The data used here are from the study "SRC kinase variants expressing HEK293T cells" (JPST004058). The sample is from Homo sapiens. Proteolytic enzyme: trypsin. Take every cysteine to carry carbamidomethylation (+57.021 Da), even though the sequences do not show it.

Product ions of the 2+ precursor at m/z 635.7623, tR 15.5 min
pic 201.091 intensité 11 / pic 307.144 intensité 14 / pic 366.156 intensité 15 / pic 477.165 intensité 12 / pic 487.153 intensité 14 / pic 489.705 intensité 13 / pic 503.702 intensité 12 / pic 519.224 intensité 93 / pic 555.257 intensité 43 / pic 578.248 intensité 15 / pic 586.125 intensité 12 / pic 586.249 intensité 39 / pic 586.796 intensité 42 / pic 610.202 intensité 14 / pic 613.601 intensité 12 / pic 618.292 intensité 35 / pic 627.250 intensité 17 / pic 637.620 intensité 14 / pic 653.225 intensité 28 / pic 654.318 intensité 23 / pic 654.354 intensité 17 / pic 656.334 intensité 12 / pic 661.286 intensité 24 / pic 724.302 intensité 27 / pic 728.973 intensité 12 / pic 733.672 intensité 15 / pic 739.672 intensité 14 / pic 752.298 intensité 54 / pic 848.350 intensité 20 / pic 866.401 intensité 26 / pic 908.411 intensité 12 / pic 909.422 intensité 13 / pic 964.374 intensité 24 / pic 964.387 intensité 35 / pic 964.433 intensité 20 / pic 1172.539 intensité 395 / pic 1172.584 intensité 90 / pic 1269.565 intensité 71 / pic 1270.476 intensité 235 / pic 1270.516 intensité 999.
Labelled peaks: 307.144: y(2) +CK, 519.224: y(4) +PD, 618.292: y(5) +V, 848.350: y(7) +DD, 653.225: b(5), 752.298: b(6) +V, 964.374: b(8) +PD, 555.257: b(5)-H3PO4, 654.318: b(6)-H3PO4, 866.401: b(8)-H3PO4, 724.302: a(6), 627.250: precursor-NH3(2+), 1270.516: precursor
Putative peptide: RVS[Phospho]DDVPDCK
ID confidence: 90%
Other candidates: none
PTMs: phosphorylation on S3; Chemical formula: C47H80N15O22PS; Error: +3.1 ppm; Matched intensity: 54%; Bond coverage: 4 of 9; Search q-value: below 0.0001; From protein: Integrator complex subunit 9 (INTS9, Q9NV88); Residues: 570-579; Protein's organism: Homo sapiens